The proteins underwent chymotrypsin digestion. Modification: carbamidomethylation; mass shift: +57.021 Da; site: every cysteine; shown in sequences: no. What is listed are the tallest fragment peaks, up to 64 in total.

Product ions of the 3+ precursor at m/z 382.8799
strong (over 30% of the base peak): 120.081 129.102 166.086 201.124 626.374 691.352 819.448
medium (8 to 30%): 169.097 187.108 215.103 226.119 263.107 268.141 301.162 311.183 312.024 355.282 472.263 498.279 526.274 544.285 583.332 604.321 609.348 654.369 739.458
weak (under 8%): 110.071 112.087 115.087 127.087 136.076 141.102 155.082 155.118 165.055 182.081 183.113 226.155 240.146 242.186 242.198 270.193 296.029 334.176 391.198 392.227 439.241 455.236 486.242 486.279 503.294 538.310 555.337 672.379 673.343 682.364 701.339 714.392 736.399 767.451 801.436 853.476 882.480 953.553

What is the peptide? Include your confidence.
VDIKSGRGPAF
Certainty: 99%

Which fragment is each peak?
imm R-NH3 at 112.087 | imm F at 120.081 | y1 at 166.086 | a2 at 187.108 | b2 at 215.103 | int. GPA at 226.119 | int. SGR at 301.162 | int. RGP at 311.183 | y3 at 334.176 | y4 at 391.198 | y6 at 604.321 | y7-H2O at 673.343 | y7 at 691.352 | y8-H2O at 801.436 | y8 at 819.448

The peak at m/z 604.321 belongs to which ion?
The ion y6 accounts for m/z 604.321: the last 6 residues (GRGPAF), charge 1+.

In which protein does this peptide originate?
Probable splicing factor, arginine/serine-rich 3 (rsp-3, Q9NEW6), residues 38 to 48.

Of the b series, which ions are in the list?
b2.

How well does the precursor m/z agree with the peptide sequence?
Compared with the calculated m/z (382.8804), the error amounts to -1.3 ppm.